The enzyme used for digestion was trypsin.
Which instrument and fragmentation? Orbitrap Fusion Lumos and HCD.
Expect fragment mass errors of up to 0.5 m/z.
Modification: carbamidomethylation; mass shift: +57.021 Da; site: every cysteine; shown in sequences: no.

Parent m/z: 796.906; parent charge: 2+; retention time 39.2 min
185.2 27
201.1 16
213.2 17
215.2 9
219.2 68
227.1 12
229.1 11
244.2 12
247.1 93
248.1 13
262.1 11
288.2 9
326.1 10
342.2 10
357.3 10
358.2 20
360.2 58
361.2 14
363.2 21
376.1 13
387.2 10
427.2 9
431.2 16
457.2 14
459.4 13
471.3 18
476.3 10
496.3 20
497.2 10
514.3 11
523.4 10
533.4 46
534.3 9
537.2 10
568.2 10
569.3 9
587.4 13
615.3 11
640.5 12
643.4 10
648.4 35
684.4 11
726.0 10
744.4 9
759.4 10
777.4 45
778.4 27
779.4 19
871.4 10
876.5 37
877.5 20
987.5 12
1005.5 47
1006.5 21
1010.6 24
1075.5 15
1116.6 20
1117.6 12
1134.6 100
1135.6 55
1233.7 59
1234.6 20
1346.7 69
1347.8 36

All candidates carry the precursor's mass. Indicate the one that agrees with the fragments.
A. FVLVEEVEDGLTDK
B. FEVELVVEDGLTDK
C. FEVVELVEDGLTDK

The answer is A, FVLVEEVEDGLTDK.

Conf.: 0.99
Marked peaks: 219.2: a2+ | 229.1: b2-H2O+ | 244.2: y2-H2O+ | 247.1: b2+ | 262.1: y2+ | 342.2: b3-H2O+ | 360.2: b3+ | 361.2: b3+ isotope | 363.2: y3+ | 459.4: b4+ | 476.3: y4+ | 533.4: y5+ | 534.3: y5+ isotope | 648.4: y6+ | 759.4: y7-H2O+ | 777.4: y7+ | 778.4: y7+ isotope | 876.5: y8+ | 877.5: y8+ isotope | 987.5: y9-H2O+ | 1005.5: y9+ | 1006.5: y9+ isotope | 1116.6: y10-H2O+ | 1134.6: y10+ | 1135.6: y10+ isotope | 1233.7: y11+ | 1234.6: y11+ isotope | 1346.7: y12+ | 1347.8: y12+ isotope